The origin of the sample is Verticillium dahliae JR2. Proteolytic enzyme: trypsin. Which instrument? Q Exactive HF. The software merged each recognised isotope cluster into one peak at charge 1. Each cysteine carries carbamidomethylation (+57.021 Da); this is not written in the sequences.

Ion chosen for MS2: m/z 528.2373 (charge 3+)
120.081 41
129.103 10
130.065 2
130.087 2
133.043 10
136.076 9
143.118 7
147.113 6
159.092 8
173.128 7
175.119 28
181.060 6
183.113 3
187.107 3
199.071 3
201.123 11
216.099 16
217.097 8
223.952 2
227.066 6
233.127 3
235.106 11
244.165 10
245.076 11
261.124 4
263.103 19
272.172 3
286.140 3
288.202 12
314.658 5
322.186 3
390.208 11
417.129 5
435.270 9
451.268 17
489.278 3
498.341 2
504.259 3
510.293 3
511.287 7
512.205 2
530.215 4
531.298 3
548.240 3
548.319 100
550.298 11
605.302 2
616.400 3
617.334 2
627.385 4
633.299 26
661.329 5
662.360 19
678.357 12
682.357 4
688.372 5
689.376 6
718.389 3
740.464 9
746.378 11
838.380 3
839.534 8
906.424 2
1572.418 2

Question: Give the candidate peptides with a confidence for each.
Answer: FDIGDEDENPYIR (99%)

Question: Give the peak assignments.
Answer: immonium F = 120.081, immonium Y = 136.076, y1 = 175.119, internal DE-H2O = 227.066, internal PY-CO = 233.127, a2 = 235.106, internal DE = 245.076, internal PY = 261.124, b2 = 263.103, internal DIG = 286.140, y2 = 288.202, internal GDED = 417.129, y3 = 451.268, b5-H2O = 530.215, y4-NH3 = 531.298, b5 = 548.240, y4 = 548.319, y5 = 662.360, y7 = 906.424